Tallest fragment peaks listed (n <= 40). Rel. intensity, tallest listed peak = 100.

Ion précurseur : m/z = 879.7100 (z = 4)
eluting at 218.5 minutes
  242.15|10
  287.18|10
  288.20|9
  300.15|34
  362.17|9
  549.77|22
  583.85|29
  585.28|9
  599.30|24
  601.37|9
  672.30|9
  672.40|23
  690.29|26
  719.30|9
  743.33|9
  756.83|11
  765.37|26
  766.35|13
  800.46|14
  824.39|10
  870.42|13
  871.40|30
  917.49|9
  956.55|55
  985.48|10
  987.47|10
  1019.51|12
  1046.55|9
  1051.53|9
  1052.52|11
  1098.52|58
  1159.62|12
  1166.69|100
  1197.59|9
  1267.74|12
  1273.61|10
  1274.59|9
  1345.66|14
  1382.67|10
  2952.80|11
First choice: VAAHFGATDLDVANFYVSQLQTPIGVQAEALLR via the M+1 peak
Match probability: 45%
Lower-ranked matches: VAAHFGATDLDVANFYVSQ(deam)LQTPIGVQAEALLR, 25%; VAAHFGATDLDVANFYVSQLQ(deam)TPIGVQAEALLR, 20%
Protein match: Gem-associated protein 7 (GEMIN7, Q9H840)
Protein positions: 88-120
Labelled peaks for the first candidate:
- 1166.69: y11
- 1098.52: b11
- 956.55: y9
- 583.85: y11++
- 765.37: b15++
- 599.30: b12++
- 672.40: y6
- 549.77: b11++
- 800.46: y7
- 870.42: b9
- 1159.62: y21++
- 1267.74: y12
- 242.15: b3
- 1382.67: b14
- 1051.53: b20-H2O++
- 1197.59: b12
- 288.20: y2
- 601.37: y5

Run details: The sample was taken from Homo sapiens. Sample conditions: material: cultured cells; medium: RPMI 1640 with 10% fetal calf serum. Protease used: trypsin. Acquired with HCD fragmentation.